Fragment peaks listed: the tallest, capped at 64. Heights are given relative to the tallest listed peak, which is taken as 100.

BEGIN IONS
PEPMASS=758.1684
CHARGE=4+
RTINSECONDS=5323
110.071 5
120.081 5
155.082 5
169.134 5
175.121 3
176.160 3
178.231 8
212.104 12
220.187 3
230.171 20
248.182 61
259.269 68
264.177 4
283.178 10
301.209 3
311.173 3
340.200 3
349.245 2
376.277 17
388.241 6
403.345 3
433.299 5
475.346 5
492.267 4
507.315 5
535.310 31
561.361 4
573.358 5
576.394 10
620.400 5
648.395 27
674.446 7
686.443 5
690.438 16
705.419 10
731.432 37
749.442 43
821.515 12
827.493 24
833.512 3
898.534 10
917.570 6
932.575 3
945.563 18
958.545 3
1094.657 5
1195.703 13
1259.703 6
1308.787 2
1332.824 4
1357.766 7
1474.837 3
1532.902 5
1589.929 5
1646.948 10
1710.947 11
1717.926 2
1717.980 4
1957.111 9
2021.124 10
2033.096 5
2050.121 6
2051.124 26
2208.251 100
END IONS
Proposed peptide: (+229.16)-ASFITPVPGGVGPM(+15.99)TITM(+15.99)LAHNTVK(+229.16) 99%
Molecular formula: C130[13C]8H227N31[15N]2O38S2 | Calculated mass: 3028.6495 Da | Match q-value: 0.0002 | Species: Bacillus subtilis
Ions assigned: 110.071 is immonium H; 120.081 is immonium F; 212.104 is internal PGG; 230.171 is tag ion; 301.209 is b(1); 311.173 is internal VPGG; 376.277 is y(1); 388.241 is b(2); 475.346 is y(2); 507.315 is a(3); 535.310 is b(3); 576.394 is y(3); 620.400 is a(4); 648.395 is b(4); 690.438 is y(4); 731.432 is b(5)-H2O; 749.442 is b(5); 827.493 is y(5); 898.534 is y(6); 917.570 is a(7); 945.563 is b(7); 1094.657 is y(8)-CH4SO; 1195.703 is y(9)-CH4SO; 1259.703 is y(9); 1308.787 is y(10)-CH4SO; 1710.947 is y(14)-CH4SO; 1717.926 is y(13); 2021.124 is y(18)-CH4SO

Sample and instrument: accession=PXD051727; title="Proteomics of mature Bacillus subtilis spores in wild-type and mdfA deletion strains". The sample was obtained from Bacillus subtilis PY79. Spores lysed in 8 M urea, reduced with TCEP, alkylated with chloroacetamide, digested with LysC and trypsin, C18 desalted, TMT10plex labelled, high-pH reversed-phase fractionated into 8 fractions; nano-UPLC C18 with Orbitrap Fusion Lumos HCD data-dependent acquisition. Protein cleavage by trypsin.